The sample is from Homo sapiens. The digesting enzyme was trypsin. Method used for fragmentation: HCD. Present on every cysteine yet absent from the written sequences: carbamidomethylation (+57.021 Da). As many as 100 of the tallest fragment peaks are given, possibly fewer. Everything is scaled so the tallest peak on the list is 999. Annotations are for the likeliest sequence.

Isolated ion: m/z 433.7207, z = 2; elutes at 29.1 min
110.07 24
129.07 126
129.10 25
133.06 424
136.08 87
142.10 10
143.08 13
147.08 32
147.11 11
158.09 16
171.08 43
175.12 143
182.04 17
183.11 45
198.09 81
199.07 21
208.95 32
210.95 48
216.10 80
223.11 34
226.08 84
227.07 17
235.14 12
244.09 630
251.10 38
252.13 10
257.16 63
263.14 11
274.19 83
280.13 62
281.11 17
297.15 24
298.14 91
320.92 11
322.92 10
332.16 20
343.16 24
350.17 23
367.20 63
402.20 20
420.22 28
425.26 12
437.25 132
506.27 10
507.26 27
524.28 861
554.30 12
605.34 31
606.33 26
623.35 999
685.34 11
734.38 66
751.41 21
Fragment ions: 175.12 -> y1 +R, 274.19 -> y2 +V, 437.25 -> y3 +Y, 524.28 -> y4 +S, 623.35 -> y5 +V, 751.41 -> y6 +Q, 244.09 -> b2 +N(deam)Q, 343.16 -> b3 +V, 158.09 -> y1-NH3, 257.16 -> y2-NH3, 420.22 -> y3-NH3, 506.27 -> y4-H2O, 507.26 -> y4-NH3, 605.34 -> y5-H2O, 734.38 -> y6-NH3, 367.20 -> y6-H2O++, 226.08 -> b2-H2O, 227.07 -> b2-NH3, 216.10 -> a2, 223.11 -> SY-CO internal, 235.14 -> YV-CO internal, 251.10 -> SY internal, 263.14 -> YV internal, 332.16 -> VSY-H2O internal, 350.17 -> VSY internal, 136.08 -> Imm-Y
Best match: N(deam)QVSYVR
P(correct): 0.95
Other candidates: -
Mods: deamidation on N1; Mass error: -2.9 ppm; Share of listed intensity explained: 74%; Cleavages seen: 6 of 6; Protein match: Uncharacterized protein KIAA1143 (KIAA1143, Q96AT1); Location: 5-11; Observed mass: 865.427 Da